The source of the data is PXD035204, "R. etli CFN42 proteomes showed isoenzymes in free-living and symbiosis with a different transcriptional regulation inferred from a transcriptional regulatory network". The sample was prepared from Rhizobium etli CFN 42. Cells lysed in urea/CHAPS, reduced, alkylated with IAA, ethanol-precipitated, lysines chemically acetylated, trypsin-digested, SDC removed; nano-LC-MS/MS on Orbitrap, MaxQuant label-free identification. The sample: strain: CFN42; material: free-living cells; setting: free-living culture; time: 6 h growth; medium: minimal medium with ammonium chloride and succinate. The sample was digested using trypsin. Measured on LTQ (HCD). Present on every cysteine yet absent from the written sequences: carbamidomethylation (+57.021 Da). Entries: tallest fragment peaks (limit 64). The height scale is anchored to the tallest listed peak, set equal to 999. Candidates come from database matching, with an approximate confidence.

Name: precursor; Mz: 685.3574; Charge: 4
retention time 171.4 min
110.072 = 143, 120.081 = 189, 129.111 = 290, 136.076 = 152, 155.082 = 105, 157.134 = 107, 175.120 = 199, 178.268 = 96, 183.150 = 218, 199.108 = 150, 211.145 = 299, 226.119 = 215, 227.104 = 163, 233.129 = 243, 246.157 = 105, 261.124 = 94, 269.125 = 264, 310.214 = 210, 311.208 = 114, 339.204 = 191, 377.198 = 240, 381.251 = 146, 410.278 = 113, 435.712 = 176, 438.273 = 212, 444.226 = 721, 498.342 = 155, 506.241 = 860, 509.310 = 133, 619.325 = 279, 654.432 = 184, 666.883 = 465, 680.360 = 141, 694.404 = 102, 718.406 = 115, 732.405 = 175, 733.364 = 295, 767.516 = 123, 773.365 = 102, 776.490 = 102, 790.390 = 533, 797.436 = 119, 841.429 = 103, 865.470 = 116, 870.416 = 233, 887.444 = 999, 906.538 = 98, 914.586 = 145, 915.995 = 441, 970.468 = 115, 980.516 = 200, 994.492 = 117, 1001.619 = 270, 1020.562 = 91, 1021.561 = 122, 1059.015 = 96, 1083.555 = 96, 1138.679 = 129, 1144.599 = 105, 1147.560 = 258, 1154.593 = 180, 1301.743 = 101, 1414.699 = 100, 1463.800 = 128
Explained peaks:
175.12  y1 +R
246.16  y2 +A
377.20  y3 +M
506.24  y4 +E
619.33  y5 +I
733.36  y6 +N
790.39  y7 +G
887.44  y8 +P
444.23  y8²⁺
1147.56  y10 +PY
994.49  y18²⁺
1059.02  y19²⁺ +E
226.12  b3 +GAP
339.20  b4 +L
438.27  b5 +V
509.31  b6 +A
773.37  y7-NH3
870.42  y8-NH3
435.71  y8-NH3²⁺
311.21  a4
410.28  a5
155.08  int(PG)
183.15  int(PL-CO)
211.15  int(PL)
233.13  int(PY-CO)
261.12  int(PY)
269.13  int(PGN)
310.21  int(PLV)
381.25  int(APLV)
110.07  immonium H
136.08  immonium Y
Peptide call: GAPLVALESTIITHGMPYPGNIEMAR
Match probability: 0.99
PTMs: none; Elemental formula: C121H196N32O36S2; Monoisotopic mass: 2737.3931 Da; Backbone bonds with an ion: 15 of 25; Protein: Pseudouridine-5'-phosphate glycosidase (psuG, Q2K7T1); Location: 24-49; Taxon: Rhizobium etli; Neutral mass: 2737.400 Da